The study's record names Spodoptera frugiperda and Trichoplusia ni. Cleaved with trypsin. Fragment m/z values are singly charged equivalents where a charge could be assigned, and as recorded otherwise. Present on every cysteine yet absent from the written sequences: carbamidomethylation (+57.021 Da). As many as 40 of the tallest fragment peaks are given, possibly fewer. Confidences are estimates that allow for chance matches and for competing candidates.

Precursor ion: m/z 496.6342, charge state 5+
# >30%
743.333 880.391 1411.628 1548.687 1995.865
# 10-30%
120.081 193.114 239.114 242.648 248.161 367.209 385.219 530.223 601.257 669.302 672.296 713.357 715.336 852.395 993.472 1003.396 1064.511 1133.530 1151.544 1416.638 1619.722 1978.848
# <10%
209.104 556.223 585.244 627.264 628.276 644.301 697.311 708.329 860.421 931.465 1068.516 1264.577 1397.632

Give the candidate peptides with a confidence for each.
ERDEAAAHLASMEHAFNDVHTK 0.98

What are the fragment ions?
{"y2": 248.161, "y3": 385.219, "y3^2": 193.114, "y4^2": 242.648, "y6": 713.357, "y7": 860.421, "y8": 931.465, "y9": 1068.516, "y12^2": 708.329, "b4": 530.223, "b5": 601.257, "b6": 672.296, "b7": 743.333, "b8": 880.391, "b9": 993.472, "b10": 1064.511, "b11": 1151.544, "b13": 1411.628, "b14": 1548.687, "b15": 1619.722, "b18": 1995.865, "y3-H2O": 367.209, "y12-H2O": 1397.632, "b11-H2O": 1133.530, "b12-H2O": 1264.577, "b13-H2O^2": 697.311, "b18-NH3": 1978.848, "a6": 644.301, "a7": 715.336, "a8": 852.395, "int. AH": 209.104, "int. HT": 239.114, "immonium F": 120.081}

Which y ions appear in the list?
y2, y3, y4, y6, y7, y8, y9 and y12.

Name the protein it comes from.
SFRICE_004523 (LOC118275834, A0A2H1W7H1, Spodoptera frugiperda), residues 194 to 215; it is shared, with other genes numbering 1.